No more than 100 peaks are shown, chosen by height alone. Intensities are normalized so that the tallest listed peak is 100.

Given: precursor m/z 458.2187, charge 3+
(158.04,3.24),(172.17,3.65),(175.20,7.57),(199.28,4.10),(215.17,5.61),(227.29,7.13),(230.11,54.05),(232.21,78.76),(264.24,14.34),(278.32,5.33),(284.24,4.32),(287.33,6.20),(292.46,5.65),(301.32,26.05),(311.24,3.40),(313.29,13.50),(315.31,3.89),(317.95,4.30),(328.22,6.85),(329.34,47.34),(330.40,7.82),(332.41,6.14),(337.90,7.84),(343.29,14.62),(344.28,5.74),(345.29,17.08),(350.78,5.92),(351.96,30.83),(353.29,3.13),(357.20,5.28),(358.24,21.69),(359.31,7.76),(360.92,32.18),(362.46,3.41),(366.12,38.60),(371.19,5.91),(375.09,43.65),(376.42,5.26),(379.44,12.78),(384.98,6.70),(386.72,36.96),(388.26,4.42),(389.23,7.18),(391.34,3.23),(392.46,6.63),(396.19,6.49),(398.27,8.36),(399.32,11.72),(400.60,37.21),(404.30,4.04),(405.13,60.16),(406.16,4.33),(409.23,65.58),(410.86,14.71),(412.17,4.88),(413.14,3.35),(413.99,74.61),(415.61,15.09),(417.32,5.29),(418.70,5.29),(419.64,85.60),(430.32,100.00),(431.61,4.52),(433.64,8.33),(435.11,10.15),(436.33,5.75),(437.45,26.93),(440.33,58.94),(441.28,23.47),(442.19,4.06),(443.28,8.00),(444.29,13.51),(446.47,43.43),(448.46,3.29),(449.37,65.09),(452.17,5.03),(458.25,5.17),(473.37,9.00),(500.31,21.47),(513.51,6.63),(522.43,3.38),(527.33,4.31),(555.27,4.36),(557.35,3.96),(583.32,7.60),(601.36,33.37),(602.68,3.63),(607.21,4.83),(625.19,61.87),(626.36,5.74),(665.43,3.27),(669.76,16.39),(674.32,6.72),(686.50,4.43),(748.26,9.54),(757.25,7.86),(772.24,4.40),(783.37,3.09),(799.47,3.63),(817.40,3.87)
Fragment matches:
175.20	y1
232.21	y2
360.92	y3
625.19	y5
313.29	y5++
772.24	y6
386.72	y6++
437.45	y7++
287.33	b1
500.31	b3
601.36	b4
301.32	b4++
748.26	b5
375.09	b5++
343.29	y3-H2O
264.24	y5-H3PO4++
674.32	y6-H3PO4
817.40	b6-H3PO4
409.23	b6-H3PO4++
449.37	b6-H2O++
358.24	a2
626.36	y5 isotope
First choice: (+229.16)-GVNTFS(+79.97)PEGR (confidence 99%)
Mods: a TMT 6/10/11-plex tag on the N-terminus and phosphorylation on S6
Calculated monoisotopic mass: 1371.6387 Da
Mass error: -3.2 ppm
Backbone bonds with an ion: 7 of 9
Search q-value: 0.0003
Source protein: Proteasome subunit alpha type-5 (PSMA5, P28066)
Species: Homo sapiens
Observed mass: 1371.634 Da
Residues the ladder does not order: V2-N3, S6-P7

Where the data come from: The sample was obtained from Homo sapiens. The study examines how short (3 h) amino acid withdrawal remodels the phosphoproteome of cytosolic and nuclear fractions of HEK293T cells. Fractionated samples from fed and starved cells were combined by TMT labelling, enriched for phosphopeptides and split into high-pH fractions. Experimental condition: strain: HEK293T; material: cells; extract: phosphopeptide enrichment (Fe-NTA); fraction: 4. The digesting enzyme was trypsin. Data were collected with CID fragmentation on Orbitrap Fusion Lumos. Fragment m/z values are accurate only to about 0.5.